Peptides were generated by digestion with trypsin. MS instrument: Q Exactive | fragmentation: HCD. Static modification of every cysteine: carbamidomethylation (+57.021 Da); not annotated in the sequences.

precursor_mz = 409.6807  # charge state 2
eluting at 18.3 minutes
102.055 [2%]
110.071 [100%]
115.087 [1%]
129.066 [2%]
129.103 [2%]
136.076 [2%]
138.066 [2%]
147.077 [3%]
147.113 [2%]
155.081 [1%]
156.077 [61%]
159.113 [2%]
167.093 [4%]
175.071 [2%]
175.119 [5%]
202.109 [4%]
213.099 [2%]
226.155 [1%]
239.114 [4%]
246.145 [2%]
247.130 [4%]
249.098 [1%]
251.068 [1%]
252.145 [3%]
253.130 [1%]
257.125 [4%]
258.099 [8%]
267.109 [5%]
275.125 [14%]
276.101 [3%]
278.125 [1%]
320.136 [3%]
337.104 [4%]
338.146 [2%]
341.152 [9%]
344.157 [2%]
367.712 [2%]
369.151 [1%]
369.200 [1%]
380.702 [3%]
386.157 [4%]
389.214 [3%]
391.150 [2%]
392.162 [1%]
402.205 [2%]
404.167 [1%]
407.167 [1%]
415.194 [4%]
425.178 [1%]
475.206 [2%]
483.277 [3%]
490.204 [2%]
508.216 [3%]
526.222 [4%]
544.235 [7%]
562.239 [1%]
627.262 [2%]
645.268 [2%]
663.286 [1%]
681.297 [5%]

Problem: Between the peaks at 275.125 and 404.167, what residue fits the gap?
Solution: It works out to 129.042, which fits glutamate (E) (residue mass 129.043).

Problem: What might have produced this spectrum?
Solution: HHEASTH
Assignment confidence: very high

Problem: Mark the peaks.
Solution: y1 +H at 156.077, y2 +T at 257.125, y3 +S at 344.157, y4 +A at 415.194, y5 +E at 544.235, y6 +H at 681.297, y6++ at 341.152, b2 +HH at 275.125, b3 +E at 404.167, b4 +A at 475.206, b5 +S at 562.239, b6 +T at 663.286, y1-H2O at 138.066, y2-H2O at 239.114, y5-H2O at 526.222, b3-H2O at 386.157, a2 at 247.130, internal-HE-H2O at 249.098, internal-HE at 267.109, internal-HEA-H2O at 320.136, internal-HEA at 338.146, internal-HEAS at 425.178, Imm-E at 102.055, Imm-H at 110.071

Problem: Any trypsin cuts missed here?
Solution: Count: 0.